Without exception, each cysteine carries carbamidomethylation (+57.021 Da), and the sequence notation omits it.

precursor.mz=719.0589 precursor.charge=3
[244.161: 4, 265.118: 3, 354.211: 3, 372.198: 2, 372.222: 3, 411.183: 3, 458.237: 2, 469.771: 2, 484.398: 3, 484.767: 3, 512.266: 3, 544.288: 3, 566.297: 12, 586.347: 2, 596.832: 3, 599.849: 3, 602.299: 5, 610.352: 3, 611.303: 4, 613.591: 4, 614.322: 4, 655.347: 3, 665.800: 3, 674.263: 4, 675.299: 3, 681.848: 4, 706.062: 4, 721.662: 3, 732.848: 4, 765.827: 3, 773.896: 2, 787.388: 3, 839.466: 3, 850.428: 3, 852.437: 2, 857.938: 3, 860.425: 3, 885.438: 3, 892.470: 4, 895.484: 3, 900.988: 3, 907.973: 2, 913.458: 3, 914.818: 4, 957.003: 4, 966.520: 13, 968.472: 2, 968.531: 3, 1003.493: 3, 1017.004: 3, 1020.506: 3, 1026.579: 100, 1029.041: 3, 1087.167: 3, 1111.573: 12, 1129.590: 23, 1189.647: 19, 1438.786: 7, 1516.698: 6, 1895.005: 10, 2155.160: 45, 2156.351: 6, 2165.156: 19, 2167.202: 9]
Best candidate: VQKPPTDVTYPEK[hydroxyisobutyryl]TLQPK
Confidence: low
Ion assignments:
y2: 244.161
TY internal: 265.118
y3-H2O: 354.211
y3: 372.222
PPTD internal: 411.183
y5: 586.347
PPTDVT internal: 611.303
b15²⁺: 892.470
b9: 966.520
y8: 1026.579
b10-H2O: 1111.573
b10: 1129.590
y9: 1189.647
b16-NH3: 1895.005
prec: 2155.160

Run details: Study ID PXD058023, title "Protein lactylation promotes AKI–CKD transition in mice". Sample: Mus musculus. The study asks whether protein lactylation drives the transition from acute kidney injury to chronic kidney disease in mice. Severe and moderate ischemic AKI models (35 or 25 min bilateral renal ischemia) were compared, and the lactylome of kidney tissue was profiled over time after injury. Protease used: trypsin. Spectrometer: timsTOF Pro. Processing: isotope clusters collapsed and converted to charge 1; other peaks left as measured.